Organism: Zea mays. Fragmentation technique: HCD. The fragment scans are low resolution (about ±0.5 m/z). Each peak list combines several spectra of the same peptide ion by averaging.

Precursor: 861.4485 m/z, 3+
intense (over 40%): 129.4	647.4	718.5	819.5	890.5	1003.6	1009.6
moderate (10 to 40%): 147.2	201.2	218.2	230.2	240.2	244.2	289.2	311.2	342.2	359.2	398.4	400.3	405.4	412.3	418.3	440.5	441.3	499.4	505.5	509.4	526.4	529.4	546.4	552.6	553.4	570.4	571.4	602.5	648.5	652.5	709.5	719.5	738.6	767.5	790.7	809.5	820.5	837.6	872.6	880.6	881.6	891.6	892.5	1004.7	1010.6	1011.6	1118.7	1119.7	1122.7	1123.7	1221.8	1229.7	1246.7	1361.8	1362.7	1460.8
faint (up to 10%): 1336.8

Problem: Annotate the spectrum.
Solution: 147.2 (y1) | 201.2 (y2-NH3) | 218.2 (y2) | 289.2 (y3) | 398.4 (b4) | 400.3 (y4-H2O) | 405.4 (b9²⁺) | 418.3 (y4) | 499.4 (b5) | 505.5 (b11²⁺) | 529.4 (y5-NH3) | 546.4 (y5) | 553.4 (b6-NH3) | 570.4 (b6) | 602.5 (b13-H2O²⁺) | 647.4 (y6) | 648.5 (y6 13C) | 718.5 (y7) | 719.5 (y7 13C) | 738.6 (b8) | 790.7 (b16²⁺) | 809.5 (b9) | 819.5 (y8) | 820.5 (y8 13C) | 872.6 (y9-H2O) | 880.6 (b10) | 881.6 (b10 13C) | 890.5 (y9) | 891.6 (y9 13C) | 1003.6 (y10) | 1004.7 (y10 13C) | 1009.6 (b11) | 1010.6 (b11 13C) | 1118.7 (y11) | 1119.7 (y11 13C) | 1122.7 (b12) | 1123.7 (b12 13C) | 1221.8 (b13) | 1229.7 (y12-NH3) | 1246.7 (y12) | 1336.8 (b14) | 1361.8 (y13) | 1362.7 (y13 13C) | 1460.8 (y14)

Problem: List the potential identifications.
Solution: ATKPTAPAAAELVDQDLATATQEAAK (99%)

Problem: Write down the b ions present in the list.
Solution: b4, b5, b6, b8, b9, b10, b11, b12, b13, b14 and b16.

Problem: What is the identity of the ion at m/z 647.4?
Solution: Peak m/z 647.4 -> y6: the last 6 residues (TQEAAK), charge 1+.

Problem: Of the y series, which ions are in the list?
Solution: y1, y2, y3, y4, y5, y6, y7, y8, y9, y10, y11, y12, y13 and y14.